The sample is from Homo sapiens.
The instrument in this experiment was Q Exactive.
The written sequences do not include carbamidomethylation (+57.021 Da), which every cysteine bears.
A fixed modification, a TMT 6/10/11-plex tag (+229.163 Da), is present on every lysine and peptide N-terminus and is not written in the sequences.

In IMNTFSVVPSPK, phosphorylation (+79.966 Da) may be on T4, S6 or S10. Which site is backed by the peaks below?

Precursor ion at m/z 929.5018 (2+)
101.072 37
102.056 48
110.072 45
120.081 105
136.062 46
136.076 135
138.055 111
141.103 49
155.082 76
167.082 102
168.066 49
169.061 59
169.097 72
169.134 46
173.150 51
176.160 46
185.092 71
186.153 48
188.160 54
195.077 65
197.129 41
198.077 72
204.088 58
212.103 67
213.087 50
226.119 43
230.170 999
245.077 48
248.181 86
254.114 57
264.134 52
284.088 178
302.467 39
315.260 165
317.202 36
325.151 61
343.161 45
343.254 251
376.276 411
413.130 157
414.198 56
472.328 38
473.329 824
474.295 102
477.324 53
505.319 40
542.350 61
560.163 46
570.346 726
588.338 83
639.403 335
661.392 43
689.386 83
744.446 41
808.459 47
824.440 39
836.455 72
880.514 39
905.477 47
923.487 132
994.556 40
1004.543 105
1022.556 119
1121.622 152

The modification is assigned to S10: IMNTFSVVPS(ph)PK. Compatible with b6 at 923.487 and b8 at 1121.622: S10. Not compatible: S6. Ion evidence (b6 at 923.487, b7 at 1022.556 and b8 at 1121.622) fits S10, not T4.

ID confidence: secure, 99%
Matched peaks:
376.276 y1
473.329 y2
343.254 b1
474.295 b2
588.338 b3
689.386 b4
836.455 b5
923.487 b6
1022.556 b7
1121.622 b8
542.350 y3-H3PO4
639.403 y4-H3PO4
905.477 b6-H2O
1004.543 b7-H2O
315.260 a1
661.392 a4
808.459 a5
994.556 a7
880.514 parent-H3PO4++
169.134 internal-VP-CO
197.129 internal-VP
120.081 imm(F)
230.170 intact tag